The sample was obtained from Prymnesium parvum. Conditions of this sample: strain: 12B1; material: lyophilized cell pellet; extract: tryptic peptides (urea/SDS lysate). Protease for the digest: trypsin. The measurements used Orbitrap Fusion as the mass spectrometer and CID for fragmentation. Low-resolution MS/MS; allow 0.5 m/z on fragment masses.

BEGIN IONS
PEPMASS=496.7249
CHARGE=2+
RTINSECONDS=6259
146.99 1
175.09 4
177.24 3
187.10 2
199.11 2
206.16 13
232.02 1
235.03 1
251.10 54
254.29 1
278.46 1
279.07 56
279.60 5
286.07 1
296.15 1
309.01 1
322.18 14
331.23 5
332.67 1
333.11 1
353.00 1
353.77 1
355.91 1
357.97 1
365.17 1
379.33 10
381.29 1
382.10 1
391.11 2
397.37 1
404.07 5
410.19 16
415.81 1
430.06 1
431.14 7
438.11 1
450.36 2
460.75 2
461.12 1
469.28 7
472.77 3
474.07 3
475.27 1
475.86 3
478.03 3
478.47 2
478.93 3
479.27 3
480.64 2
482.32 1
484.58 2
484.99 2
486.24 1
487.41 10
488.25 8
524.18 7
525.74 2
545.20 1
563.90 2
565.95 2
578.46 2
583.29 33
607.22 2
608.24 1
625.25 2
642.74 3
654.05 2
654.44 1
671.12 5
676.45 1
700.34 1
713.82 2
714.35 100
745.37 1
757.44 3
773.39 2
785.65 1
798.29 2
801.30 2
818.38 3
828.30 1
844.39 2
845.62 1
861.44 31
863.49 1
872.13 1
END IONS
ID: MFMNFFR
Est. probability: 99%
Formula: C47H65N11O9S2
Monoisotopic mass: 991.4408 Da
Precursor mass error: -5.6 ppm
Matched intensity: 67%
Bonds covered: 6 of 6
Organism: Prymnesium parvum
Neutral mass: 991.435 Da
Order not shown by the fragments: none
Annotated peaks: 175.09 is y1+, 251.10 is a2+, 279.07 is b2+, 322.18 is y2+, 410.19 is b3+, 469.28 is y3+, 487.41 is p-H2O++, 524.18 is b4+, 583.29 is y4+, 714.35 is y5+, 818.38 is b6+, 844.39 is y6-NH3+, 861.44 is y6+